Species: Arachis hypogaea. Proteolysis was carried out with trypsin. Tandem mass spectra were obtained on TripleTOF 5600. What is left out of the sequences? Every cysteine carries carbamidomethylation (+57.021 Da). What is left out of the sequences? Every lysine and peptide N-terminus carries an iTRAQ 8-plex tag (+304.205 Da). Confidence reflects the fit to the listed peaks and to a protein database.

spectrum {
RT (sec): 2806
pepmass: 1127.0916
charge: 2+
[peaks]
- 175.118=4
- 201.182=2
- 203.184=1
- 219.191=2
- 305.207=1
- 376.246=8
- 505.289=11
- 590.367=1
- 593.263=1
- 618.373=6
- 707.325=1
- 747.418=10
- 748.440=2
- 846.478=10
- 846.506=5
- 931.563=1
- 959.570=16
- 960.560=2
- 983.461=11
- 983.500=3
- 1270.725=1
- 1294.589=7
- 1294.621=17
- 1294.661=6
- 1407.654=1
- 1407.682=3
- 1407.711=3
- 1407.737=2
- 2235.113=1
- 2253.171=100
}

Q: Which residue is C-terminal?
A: Arginine, i.e. R.

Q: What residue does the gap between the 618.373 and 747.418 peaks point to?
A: Between the peaks lies a gap of 129.045, matching glutamate (E), for which the residue mass is 129.043.

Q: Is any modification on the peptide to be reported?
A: None to report.

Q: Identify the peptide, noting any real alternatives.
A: AEIEVIPVDYINTAMDR
Certainty: secure

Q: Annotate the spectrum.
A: y1 = 175.12, b1 = 376.25, b2 = 505.29, y5 = 593.26, b3 = 618.37, y6 = 707.33, b4 = 747.42, b5 = 846.48, b6 = 959.57, y8 = 983.46, b9 = 1270.73, y11 = 1294.62, y12 = 1407.68, p = 2253.17

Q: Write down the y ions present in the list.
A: y1, y5, y6, y8, y11 and y12.

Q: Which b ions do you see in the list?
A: b1, b2, b3, b4, b5, b6 and b9.

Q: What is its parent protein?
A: mannitol dehydrogenase (Ahy_Scaffold1g107482, A0A444WW01), residues 323 to 339.